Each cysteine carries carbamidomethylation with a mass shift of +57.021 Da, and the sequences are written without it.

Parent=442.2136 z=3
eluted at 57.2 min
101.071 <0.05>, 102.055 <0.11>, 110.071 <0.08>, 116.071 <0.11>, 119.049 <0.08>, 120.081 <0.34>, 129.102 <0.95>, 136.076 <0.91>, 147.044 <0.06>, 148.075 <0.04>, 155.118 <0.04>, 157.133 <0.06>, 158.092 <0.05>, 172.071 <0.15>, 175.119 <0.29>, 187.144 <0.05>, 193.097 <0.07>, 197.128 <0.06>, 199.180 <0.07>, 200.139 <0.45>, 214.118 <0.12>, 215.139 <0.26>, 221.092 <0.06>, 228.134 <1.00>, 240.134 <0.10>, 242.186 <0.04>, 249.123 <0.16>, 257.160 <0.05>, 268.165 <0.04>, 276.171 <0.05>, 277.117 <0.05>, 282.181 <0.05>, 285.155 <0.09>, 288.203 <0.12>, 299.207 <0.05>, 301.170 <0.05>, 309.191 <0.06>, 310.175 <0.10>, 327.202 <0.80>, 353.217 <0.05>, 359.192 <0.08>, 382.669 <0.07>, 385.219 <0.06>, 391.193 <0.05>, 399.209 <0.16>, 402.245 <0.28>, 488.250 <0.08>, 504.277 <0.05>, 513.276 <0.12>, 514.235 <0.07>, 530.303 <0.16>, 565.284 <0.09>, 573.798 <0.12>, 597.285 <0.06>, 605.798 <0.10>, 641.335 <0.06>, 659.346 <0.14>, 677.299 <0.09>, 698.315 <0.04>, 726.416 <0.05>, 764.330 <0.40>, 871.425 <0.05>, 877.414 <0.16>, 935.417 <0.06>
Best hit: YGNIISYDHSR
Posterior probability: 99%
Chemical formula: C58H85N17O19 | Monoisotopic mass: 1323.6208 Da | Precursor mass error: -1.4 ppm | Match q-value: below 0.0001 | Stretches of unproven order: Y1-G2, N3-I4, H9-S10
Ion assignments: 110.07 imm H, 136.08 imm Y, 158.09 y1-17, 175.12 y1, 193.10 a2, 221.09 b2, 285.16 internal GNI, 382.67 y6^2+, 399.21 y3, 514.24 y4, 677.30 y5, 764.33 y6, 877.41 y7

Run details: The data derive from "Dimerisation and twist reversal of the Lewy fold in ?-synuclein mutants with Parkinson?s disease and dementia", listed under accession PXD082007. The sample was taken from Homo sapiens. The sample: material: brain; extract: sarkosyl-insoluble fraction; clinical group: Parkinson's disease; method: label-free LC-MS/MS, Q Exactive Plus. Peptides were generated by digestion with trypsin. Acquired with HCD fragmentation.